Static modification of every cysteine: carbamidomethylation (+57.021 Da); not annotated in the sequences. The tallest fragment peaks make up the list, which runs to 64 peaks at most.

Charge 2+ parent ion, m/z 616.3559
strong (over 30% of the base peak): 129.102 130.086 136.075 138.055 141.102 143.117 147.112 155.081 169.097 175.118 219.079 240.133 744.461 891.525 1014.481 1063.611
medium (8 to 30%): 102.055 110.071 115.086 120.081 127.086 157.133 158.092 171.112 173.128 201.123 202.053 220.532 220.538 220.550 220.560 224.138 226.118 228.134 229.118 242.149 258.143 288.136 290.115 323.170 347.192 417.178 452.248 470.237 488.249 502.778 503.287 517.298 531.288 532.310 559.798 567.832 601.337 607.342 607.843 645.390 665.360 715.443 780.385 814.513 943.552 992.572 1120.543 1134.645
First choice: PAATFVKAVAEK
Conf.: 99%
Molecular formula: C57H94N14O16 | Calculated monoisotopic mass: 1230.6972 Da | Intensity explained: 46% | Bonds covered: 9 of 11 | Measured neutral mass: 1230.697 Da
Ions assigned:
* 147.112 = y1
* 347.192 = y3
* 517.298 = y5
* 645.390 = y6
* 744.461 = y7
* 891.525 = y8
* 992.572 = y9
* 1063.611 = y10
* 532.310 = y10²⁺
* 1134.645 = y11
* 567.832 = y11²⁺
* 169.097 = b2
* 240.133 = b3
* 488.249 = b5
* 129.102 = y1-H2O
* 130.086 = y1-NH3
* 258.143 = y2-H2O
* 323.170 = b4-H2O
* 470.237 = b5-H2O
* 141.102 = a2
* 607.843 = p-NH3²⁺
* 242.149 = int(AVA)
* 102.055 = imm E
* 120.081 = imm F

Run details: Conditions of this sample: organism: Homo sapiens; material: ancient dental calculus; protein fraction: insoluble (GuHCl). Protein cleavage by trypsin.